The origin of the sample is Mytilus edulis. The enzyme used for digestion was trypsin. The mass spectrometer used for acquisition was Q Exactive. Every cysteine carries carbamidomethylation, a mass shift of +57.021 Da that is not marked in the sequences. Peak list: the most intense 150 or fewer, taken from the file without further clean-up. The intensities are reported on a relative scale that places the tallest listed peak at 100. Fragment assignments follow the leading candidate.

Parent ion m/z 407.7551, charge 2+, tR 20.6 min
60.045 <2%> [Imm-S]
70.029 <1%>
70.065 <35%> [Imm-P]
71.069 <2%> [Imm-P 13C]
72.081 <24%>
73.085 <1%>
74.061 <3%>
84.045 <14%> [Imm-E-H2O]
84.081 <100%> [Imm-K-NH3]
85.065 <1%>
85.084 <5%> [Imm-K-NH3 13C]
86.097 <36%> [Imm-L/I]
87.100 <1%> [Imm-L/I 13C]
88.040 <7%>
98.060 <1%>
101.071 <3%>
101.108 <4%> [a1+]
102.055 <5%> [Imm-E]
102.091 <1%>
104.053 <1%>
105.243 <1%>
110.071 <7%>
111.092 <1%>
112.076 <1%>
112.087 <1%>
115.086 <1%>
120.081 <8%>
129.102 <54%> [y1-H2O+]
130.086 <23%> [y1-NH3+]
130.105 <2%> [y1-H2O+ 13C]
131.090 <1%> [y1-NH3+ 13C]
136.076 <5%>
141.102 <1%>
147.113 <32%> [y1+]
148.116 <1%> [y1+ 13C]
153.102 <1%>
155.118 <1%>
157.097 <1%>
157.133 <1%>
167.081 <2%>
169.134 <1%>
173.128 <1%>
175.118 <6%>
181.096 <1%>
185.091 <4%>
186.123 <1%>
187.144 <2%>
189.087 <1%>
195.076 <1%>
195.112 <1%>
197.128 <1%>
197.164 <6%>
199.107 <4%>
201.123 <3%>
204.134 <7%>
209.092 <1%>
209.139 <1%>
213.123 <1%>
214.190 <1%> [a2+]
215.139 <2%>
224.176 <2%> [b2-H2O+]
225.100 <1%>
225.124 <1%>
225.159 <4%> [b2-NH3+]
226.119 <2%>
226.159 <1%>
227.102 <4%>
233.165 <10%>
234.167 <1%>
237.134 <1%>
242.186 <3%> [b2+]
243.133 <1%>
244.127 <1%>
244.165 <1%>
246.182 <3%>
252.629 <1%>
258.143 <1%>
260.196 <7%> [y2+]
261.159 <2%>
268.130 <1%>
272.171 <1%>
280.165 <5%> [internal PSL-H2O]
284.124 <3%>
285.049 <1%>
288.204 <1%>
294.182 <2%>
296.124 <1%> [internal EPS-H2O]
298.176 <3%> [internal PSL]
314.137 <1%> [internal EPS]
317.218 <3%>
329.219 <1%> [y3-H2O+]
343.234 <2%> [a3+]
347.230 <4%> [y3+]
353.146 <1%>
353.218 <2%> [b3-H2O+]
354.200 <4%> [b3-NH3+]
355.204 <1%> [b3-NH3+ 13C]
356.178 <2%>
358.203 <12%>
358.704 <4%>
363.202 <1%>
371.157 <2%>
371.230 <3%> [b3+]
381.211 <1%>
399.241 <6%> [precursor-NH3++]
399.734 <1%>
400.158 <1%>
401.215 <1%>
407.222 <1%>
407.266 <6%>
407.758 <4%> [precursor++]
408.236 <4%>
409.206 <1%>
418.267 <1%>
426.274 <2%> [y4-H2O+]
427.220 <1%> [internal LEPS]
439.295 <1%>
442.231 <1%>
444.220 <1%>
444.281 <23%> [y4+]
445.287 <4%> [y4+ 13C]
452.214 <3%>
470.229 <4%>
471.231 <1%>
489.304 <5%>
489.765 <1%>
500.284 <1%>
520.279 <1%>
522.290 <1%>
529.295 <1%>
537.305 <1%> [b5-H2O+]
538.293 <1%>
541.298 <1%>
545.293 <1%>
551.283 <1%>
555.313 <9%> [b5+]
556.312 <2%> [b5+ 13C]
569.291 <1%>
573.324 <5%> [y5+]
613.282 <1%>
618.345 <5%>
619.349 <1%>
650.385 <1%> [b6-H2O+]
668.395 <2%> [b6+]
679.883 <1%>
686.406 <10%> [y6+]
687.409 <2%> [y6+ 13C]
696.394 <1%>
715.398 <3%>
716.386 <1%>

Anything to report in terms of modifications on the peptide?
Negative.

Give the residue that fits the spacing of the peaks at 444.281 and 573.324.
A difference of 129.043 is observed; it matches glutamate (E), residue mass 129.043.

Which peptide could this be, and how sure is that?
KLEPSLK
Confidence in the match: 0.99
Alternatives: none in contention